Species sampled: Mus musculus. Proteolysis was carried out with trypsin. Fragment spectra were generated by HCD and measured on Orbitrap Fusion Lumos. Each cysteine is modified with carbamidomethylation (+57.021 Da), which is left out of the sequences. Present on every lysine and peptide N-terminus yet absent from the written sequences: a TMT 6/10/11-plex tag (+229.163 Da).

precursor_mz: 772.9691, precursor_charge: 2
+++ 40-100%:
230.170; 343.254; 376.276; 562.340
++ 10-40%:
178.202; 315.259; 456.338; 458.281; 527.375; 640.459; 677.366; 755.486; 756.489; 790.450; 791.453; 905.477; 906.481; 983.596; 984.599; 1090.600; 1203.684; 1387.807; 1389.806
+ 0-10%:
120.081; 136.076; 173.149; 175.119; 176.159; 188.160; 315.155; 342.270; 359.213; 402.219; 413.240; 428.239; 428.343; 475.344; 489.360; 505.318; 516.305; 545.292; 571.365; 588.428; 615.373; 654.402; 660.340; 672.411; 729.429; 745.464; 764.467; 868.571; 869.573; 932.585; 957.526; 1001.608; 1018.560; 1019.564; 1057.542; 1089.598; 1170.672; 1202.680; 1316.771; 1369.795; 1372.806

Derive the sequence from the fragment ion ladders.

Precursor m/z 772.9691 at 2+ works out to 1543.924 Da neutral mass.

Reading from the C-terminal end, the y series starts at water plus a proton (19.018):
y1 376.276: +357.258 = K(+229.16)
y2 505.318: +129.042 = E
y3 562.340: +57.022 = G
y4 677.366: +115.026 = a mass that would fit D
y5 790.450: +113.084 = L/I
y6 905.477: +115.027 = D
y7 1018.560: +113.083 = L/I
y8 1089.598: +71.038 = A
y9 1202.680: +113.082 = L/I
Intact peptide (MH+) less the final y ion: 342.25 = L/I with the terminal +229.16

Reading the b ions from the N-terminus, with a proton (1.007) as the start:
b1 343.254: +342.247 = L/I with the terminal +229.16
b2 456.338: +113.084 = L/I
b3 527.375: +71.037 = A
b4 640.459: +113.084 = L/I
b5 755.486: +115.027 = D
b6 868.571: +113.085 = L/I
b7 983.596: +115.025 = a mass that would fit D
From the final b ion to the whole peptide (MH+ minus water): 543.32 = perhaps K(+229.16) + W (order unknown)

Together the steps give LLALDL[gap 115.025]GEK, with each open stretch written as its mass. L stands for leucine or isoleucine, which have the same mass.

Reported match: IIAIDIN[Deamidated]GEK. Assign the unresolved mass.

- N[Deamidated]: calculated 115.027, observed 115.025
Whole peptide: calculated 1543.923 Da, measured 1543.924.

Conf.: very strong, 99%
Assigned peaks: 376.276 [y1]; 505.318 [y2]; 562.340 [y3]; 677.366 [y4]; 790.450 [y5]; 905.477 [y6]; 1018.560 [y7]; 1089.598 [y8]; 1202.680 [y9]; 343.254 [b1]; 456.338 [b2]; 527.375 [b3]; 640.459 [b4]; 755.486 [b5]; 868.571 [b6]; 983.596 [b7]; 660.340 [y4-NH3]; 315.259 [a1]; 428.343 [a2]; 413.240 [int IAID]; 230.170 [intact tag]